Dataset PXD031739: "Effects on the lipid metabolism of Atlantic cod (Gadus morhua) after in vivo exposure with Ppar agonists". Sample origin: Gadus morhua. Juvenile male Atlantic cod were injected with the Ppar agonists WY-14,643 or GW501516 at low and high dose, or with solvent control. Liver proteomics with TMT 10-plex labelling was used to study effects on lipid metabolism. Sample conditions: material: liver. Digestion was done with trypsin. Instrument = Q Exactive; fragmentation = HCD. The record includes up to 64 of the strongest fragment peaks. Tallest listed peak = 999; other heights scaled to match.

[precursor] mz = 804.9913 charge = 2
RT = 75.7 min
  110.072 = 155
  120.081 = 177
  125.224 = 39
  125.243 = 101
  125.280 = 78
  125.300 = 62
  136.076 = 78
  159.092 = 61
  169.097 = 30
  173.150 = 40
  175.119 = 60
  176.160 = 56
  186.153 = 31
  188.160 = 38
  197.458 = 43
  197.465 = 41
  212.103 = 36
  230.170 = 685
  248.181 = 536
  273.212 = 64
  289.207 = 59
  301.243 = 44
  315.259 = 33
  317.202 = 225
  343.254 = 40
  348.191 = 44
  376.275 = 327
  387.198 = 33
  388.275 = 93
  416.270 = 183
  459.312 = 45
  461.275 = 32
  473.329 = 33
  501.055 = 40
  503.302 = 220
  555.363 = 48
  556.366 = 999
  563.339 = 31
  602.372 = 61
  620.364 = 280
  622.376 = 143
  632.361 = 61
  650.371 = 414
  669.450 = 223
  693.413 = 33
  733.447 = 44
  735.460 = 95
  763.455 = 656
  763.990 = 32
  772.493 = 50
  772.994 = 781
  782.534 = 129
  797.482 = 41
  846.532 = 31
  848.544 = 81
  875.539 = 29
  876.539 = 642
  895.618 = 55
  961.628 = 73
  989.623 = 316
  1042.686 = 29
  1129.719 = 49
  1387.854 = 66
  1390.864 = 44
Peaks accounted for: imm F 120.081, tag ion 230.170, a1 289.207, b1 317.202, internal-SFI 348.191, y1 376.275, a2 388.275, b2 416.270, y2-CH4SO 459.312, internal-SFII 461.275, b3 503.302, y3-CH4SO 556.366, y3 620.364, a4 622.376, b4-H2O 632.361, b4 650.371, y4-CH4SO 669.450, y4 733.447, a5 735.460, b5 763.455, prec-CH4SO++ 772.994, y5-CH4SO 782.534, y5 846.532, a6 848.544, b6 876.539, y6-CH4SO 895.618, a7 961.628, b7 989.623, y7-CH4SO 1042.686, y8-CH4SO 1129.719
Ranked matches: {"(+229.16)-SVSFIIIPM(+15.99)K(+229.16)": 0.99}
PTMs: a TMT 6/10/11-plex tag on the N-terminus, oxidation on M9 and a TMT 6/10/11-plex tag on K10; Formula: C70[13C]8H131N13[15N]2O18S; Calculated mass: 1607.9726 Da; Bonds covered: 8 of 9; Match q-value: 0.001; Order taken from the database: P8-M9